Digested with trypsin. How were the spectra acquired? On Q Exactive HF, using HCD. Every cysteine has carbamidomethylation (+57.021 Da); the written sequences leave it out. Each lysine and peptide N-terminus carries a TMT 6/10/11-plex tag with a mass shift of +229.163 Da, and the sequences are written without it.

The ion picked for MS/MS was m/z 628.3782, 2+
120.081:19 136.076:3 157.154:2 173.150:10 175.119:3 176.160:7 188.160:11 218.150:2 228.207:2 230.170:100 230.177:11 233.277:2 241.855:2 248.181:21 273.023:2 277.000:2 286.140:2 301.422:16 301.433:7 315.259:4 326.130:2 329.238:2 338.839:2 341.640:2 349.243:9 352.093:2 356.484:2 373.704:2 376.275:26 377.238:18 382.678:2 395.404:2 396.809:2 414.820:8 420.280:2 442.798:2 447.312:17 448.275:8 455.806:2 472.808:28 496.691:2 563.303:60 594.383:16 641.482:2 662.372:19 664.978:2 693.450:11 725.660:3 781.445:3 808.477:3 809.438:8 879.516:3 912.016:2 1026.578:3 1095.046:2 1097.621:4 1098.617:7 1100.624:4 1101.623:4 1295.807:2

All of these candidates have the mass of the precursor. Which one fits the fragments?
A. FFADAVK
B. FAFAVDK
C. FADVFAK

FADVFAK, candidate C. The number of matched b and y ions is 3 for A, 5 for B and 11 for C.

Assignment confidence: 99%
Fragment annotation:
Imm-F 120.081
cleaved tag 230.170
internal ADV 286.140
a1 349.243
y1 376.275
b1 377.238
a2 420.280
y2 447.312
b2 448.275
b3 563.303
y3 594.383
b4 662.372
y4 693.450
a5 781.445
y5 808.477
b5 809.438
y6 879.516